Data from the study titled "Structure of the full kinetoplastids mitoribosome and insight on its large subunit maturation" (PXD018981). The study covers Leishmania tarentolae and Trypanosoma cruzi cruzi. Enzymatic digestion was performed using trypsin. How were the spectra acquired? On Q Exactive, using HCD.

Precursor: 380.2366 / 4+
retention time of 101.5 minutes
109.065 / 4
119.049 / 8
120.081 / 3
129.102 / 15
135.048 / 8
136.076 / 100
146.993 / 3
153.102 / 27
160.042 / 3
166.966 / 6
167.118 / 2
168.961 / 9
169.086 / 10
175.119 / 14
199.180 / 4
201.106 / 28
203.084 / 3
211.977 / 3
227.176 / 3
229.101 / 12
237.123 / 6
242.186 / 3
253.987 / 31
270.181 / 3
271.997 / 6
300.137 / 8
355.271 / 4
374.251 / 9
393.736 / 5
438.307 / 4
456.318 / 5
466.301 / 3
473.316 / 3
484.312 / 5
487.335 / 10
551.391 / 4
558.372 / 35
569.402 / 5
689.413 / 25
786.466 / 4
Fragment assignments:
- 136.076: imm. Y
- 558.372: y5
- 201.106: int. PM-28
- 689.413: y6
- 175.119: y1
- 229.101: int. PM
- 487.335: y4
- 374.251: y3
- 300.137: int. PMA
- 569.402: b5
- 393.736: y7^2
- 456.318: int. KLLT
- 786.466: y7
- 199.180: int. LL-28
- 355.271: b3
- 551.391: b5-18
- 242.186: b2
- 227.176: int. LL
- 203.084: int. MA
Peptide call: LKLLTYPMALAKR
Confidence: 95%
Mass error: +0.6 ppm; Matched intensity: 63%; Cleavages seen: 9 of 12; Organism: Leishmania tarentolae; Residues the ladder does not order: L1-K2, L4-T5, A11-K12